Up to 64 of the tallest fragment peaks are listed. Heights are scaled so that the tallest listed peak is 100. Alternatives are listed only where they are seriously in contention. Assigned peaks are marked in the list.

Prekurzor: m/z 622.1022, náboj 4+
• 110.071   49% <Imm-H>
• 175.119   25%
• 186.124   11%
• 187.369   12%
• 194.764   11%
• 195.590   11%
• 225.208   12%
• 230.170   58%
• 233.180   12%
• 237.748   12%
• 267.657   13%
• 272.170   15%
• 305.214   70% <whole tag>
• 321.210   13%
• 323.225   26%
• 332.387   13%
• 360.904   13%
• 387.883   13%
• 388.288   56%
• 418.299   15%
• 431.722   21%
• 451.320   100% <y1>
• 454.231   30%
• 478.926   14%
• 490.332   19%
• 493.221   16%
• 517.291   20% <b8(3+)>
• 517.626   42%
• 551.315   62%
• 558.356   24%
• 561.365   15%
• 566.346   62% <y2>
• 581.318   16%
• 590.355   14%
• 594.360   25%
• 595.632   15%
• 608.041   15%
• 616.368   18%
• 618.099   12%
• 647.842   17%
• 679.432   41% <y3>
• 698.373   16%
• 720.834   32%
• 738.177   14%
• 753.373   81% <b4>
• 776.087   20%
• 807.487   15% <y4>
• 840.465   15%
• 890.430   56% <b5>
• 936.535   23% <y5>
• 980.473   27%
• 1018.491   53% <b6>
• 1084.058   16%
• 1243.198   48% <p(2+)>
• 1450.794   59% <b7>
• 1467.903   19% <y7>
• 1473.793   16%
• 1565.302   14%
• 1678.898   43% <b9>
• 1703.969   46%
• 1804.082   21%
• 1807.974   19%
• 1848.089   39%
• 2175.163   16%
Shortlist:
#1 [+304.2071]-FEGDHQK[+304.2071]VEQLDK[+304.2071] [0.99]
Modified residues: a TMTpro tag on the N-terminus, a TMTpro tag on K7 and a TMTpro tag on K13
Elemental formula: C92[13C]21H180N22[15N]6O33
Calculated monoisotopic mass: 2484.3794 Da
Precursor mass error: +0.1 ppm
Intensity explained: 42%
Bond coverage: 9 of 12
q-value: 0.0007
Organism: Mus musculus
Cleavage: one end was not made by the enzyme
Order taken from the database: F1-D4

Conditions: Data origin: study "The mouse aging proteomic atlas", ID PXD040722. The sample material stems from Mus musculus. Conditions of this sample: strain: C57BL/6J; genotype: wild type; mixed in run: ages 6, 15, 24 and 30 months. Enzyme used for proteolysis: trypsin. The experiment used Orbitrap Fusion Lumos as its mass spectrometer.